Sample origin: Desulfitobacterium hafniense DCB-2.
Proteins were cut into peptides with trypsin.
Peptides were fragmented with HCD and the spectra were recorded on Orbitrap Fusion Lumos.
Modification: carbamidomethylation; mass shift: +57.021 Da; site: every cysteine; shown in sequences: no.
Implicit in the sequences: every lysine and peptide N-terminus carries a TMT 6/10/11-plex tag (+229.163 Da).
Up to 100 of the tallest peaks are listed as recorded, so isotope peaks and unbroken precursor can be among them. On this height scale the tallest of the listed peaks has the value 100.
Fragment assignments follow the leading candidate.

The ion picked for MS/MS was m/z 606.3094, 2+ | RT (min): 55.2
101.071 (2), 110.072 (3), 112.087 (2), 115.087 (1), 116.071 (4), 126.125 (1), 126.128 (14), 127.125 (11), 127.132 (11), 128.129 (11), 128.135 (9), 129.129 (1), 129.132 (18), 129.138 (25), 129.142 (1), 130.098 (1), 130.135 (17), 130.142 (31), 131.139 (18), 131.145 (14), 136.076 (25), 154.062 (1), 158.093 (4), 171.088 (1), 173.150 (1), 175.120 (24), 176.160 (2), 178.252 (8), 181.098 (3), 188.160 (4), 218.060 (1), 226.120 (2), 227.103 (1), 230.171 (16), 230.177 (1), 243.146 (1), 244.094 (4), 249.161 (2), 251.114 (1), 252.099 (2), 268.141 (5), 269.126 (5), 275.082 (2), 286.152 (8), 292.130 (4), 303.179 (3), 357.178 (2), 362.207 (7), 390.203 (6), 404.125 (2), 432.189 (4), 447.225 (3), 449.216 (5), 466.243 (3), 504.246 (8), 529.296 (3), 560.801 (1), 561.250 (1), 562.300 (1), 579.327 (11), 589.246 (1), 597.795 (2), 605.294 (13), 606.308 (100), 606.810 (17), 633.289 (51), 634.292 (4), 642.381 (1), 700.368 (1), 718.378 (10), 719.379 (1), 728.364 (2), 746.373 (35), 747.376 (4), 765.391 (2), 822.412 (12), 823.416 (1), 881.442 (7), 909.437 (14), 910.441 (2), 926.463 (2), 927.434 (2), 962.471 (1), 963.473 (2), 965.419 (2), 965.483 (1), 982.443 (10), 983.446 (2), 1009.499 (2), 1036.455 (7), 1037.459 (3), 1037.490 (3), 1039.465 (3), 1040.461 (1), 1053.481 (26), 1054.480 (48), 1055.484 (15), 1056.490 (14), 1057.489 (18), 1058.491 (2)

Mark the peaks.
y1 = 175.120; y2 = 303.179; y3 = 466.243; y4 = 579.327; y6 = 765.391; y7 = 822.412; b1 = 390.203; b2 = 447.225; b3 = 504.246; b4 = 633.289; b5 = 746.373; b6 = 909.437; b7 = 1037.490; y1-NH3 = 158.093; y2-NH3 = 286.152; y3-NH3 = 449.216; y4-NH3 = 562.300; b5-H2O = 728.364; a1 = 362.207; a4 = 605.294; a5 = 718.378; a6 = 881.442; a7 = 1009.499; prec-NH3++ = 597.795; prec++ = 606.308; GGE internal = 244.094; YQ internal = 292.130; GGEL internal = 357.178; imm. Q = 101.071; imm. R-NH3 = 112.087; imm. Y = 136.076; intact tag = 230.171; tag reporter = 126.125; tag reporter = 126.128; tag reporter = 127.125; tag reporter = 127.132; tag reporter = 128.129; tag reporter = 128.135; tag reporter = 129.129; tag reporter = 129.132; tag reporter = 129.138; tag reporter = 129.142; tag reporter = 130.135; tag reporter = 130.142; tag reporter = 131.139; tag reporter = 131.145; prec++ isotope = 606.810; b4 isotope = 634.292; a5 isotope = 719.379; b5 isotope = 747.376; y7 isotope = 823.416; b6 isotope = 910.441

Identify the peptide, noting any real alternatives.
CGGELYQR
Probability correct: 99%

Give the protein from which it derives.
Adenylate kinase (adk, B8G1Y7), residues 153 to 160.

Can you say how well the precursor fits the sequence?
The calculated m/z is 606.3056, so the error is +6.2 ppm.

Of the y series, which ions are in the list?
y1, y2, y3, y4, y6 and y7.